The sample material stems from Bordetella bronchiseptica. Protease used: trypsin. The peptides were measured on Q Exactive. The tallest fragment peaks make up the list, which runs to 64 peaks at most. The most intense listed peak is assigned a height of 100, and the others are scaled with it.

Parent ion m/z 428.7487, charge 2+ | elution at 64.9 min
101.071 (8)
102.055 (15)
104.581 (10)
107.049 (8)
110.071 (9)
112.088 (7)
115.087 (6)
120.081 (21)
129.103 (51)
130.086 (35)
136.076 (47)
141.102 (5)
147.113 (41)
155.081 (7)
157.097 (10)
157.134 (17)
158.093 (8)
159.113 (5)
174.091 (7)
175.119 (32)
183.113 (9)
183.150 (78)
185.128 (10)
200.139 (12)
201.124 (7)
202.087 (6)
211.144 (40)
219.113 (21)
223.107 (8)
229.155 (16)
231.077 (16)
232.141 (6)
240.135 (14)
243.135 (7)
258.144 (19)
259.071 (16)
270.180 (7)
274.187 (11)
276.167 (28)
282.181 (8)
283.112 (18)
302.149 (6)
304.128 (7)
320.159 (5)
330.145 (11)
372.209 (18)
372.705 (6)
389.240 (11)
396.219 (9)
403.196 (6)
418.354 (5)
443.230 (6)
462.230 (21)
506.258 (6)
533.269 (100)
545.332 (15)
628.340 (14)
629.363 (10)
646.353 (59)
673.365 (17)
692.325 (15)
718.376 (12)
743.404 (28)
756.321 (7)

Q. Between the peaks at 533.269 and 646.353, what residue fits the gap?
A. The match is leucine or isoleucine (L/I): gap 113.084, residue mass 113.084.

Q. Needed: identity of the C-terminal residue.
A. Arginine, symbol R.

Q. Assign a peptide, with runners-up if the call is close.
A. IPLAGETR
Estimated probability: 99%
Runners-up: nothing close

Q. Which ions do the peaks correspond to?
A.
102.055 imm(E)
112.088 imm(R-NH3)
158.093 y1-NH3
175.119 y1
183.150 a2
211.144 b2
223.107 y4-NH3++
276.167 y2
282.181 internal-PLA
372.209 y7++
462.230 y4
533.269 y5
628.340 y6-H2O
646.353 y6
743.404 y7

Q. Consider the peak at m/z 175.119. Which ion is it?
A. That peak, m/z 175.119, is y1: the last residue (R), charge 1+.

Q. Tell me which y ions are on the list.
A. y1, y2, y4, y5, y6 and y7.